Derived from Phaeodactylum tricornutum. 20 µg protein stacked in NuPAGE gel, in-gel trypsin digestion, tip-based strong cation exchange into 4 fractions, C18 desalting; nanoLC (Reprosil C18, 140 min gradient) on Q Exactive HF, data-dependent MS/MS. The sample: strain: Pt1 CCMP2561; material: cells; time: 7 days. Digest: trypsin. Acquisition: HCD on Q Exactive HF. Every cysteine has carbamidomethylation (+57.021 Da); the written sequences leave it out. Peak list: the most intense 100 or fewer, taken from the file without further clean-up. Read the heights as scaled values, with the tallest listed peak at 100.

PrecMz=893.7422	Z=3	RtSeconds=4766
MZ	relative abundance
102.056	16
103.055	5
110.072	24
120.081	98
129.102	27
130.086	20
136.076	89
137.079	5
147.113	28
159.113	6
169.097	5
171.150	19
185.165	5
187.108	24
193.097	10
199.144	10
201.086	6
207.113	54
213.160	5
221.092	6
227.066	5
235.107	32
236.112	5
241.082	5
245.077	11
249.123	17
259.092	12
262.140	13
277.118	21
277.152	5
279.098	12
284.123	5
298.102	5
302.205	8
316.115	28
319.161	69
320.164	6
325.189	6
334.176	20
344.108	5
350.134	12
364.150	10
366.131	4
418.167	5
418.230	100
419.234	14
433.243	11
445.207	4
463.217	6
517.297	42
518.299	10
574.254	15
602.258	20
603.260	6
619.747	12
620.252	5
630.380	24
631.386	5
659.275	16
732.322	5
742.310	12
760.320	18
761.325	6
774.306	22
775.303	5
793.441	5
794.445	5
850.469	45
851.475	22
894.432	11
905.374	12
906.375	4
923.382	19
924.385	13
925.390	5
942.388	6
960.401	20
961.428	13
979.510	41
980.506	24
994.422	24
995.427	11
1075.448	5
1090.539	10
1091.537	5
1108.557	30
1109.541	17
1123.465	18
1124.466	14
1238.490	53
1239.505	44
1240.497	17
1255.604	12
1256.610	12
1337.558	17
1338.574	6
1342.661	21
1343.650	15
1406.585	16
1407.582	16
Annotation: y1+ (147.113), y2+ (262.140), y3+ (319.161), y4+ (418.230), y5+ (517.297), y6+ (630.380), y7+ (793.441), y8+ (850.469), y9+ (979.510), y10+ (1108.557), y11+ (1255.604), y12+ (1342.661), b2+ (279.098), b3+ (366.131), b5+ (602.258), b6+ (659.275), b7+ (760.320), b8+ (923.382), b9+ (994.422), b10+ (1123.465), b11+ (1238.490), b11++ (619.747), b12+ (1337.558), y1-H2O+ (129.102), y1-NH3+ (130.086), y10-H2O+ (1090.539), b7-H2O+ (742.310), b8-H2O+ (905.374), b13-H2O+ (1406.585), internal SV-CO (159.113), internal SV-H2O (169.097), internal VV-CO (171.150), internal LV-CO (185.165), internal SV (187.108), internal GY-CO (193.097), internal VV (199.144), internal AE (201.086), internal YA-CO (207.113), internal LV (213.160), internal GY (221.092), internal ED-H2O (227.066), internal YA (235.107), internal EE-H2O (241.082), internal ED (245.077), internal FE-CO (249.123), internal EE (259.092), internal FE (277.118), internal YL (277.152), internal AED-H2O (298.102), internal AED (316.115), internal VSF (334.176), internal EGY (350.134), internal YAE (364.150), internal GYLV (433.243), internal VSFE (463.217), Imm-E (102.056), Imm-H (110.072), Imm-F (120.081), Imm-Y (136.076), Imm-Y isotope (137.079), internal YA isotope (236.112), y3+ isotope (320.164), y4+ isotope (419.234), y5+ isotope (518.299), b5+ isotope (603.260), b11++ isotope (620.252), y6+ isotope (631.386), b7+ isotope (761.325), y7+ isotope (794.445), y8+ isotope (851.475), b8-H2O+ isotope (906.375), b8+ isotope (924.385), b8+ 2nd isotope (925.390), y9+ isotope (980.506), b9+ isotope (995.427), y10-H2O+ isotope (1091.537), b10+ isotope (1124.466), y11+ isotope (1256.610), b13-H2O+ isotope (1407.582)
Call: YDSVHGTYAEDVSFEEGYLVVGDK (prob. 99%)
Mods: none
Monoisotopic mass: 2678.2024 Da
Precursor error: +0.9 ppm
Explained intensity: 86%
Species: Phaeodactylum tricornutum
Observed mass: 2678.205 Da
Order not shown by the fragments: Y1-D2, V4-H5